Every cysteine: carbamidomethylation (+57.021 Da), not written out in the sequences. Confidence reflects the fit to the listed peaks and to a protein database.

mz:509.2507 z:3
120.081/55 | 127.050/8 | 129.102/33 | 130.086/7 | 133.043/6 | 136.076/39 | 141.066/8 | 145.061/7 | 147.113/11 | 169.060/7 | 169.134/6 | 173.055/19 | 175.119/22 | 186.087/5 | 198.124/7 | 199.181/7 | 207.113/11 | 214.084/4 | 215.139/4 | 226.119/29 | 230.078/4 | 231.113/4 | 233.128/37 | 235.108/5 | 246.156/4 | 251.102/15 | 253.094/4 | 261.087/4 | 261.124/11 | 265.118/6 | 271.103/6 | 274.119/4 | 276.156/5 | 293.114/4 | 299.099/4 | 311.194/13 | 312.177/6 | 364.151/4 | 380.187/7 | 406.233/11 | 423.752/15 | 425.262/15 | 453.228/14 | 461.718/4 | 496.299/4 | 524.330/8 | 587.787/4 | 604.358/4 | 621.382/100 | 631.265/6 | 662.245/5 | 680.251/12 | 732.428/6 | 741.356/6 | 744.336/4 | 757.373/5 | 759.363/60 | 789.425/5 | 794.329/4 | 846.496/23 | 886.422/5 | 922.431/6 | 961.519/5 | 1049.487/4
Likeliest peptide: GDGSFTDPQPVLHR
Probability correct: 0.99
Also possible: none
Modified residues: none
Precursor error: -1.2 ppm
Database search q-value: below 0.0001
From protein: Complement C4B (Chido/Rodgers blood group) (LOC127366977, A0A8C4ES51)
Residues: 1110-1123
Protein's organism: Dicentrarchus labrax
Neutral mass: 1524.730 Da
Ions assigned: y1 175.119; y2 312.177; y3 425.262; y4 524.330; y5 621.382; y5++ 311.194; y7 846.496; y7++ 423.752; y8 961.519; b2 173.055; b3 230.078; b7 680.251; y5-NH3 604.358; b4-H2O 299.099; b7-H2O 662.245; a2 145.061; PQ-CO internal 198.124; SF-CO internal 207.113; PQ internal 226.119; SF internal 235.108; FTD internal 364.151; F immonium 120.081

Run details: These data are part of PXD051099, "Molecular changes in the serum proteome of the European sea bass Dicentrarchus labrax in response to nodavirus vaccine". Organism(s): Dicentrarchus labrax. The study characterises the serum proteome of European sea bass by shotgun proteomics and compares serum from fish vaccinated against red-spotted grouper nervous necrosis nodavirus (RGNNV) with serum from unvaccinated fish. The sample: material: blood serum. Protease for the digest: trypsin. The mass spectrometer was Orbitrap Exploris 480.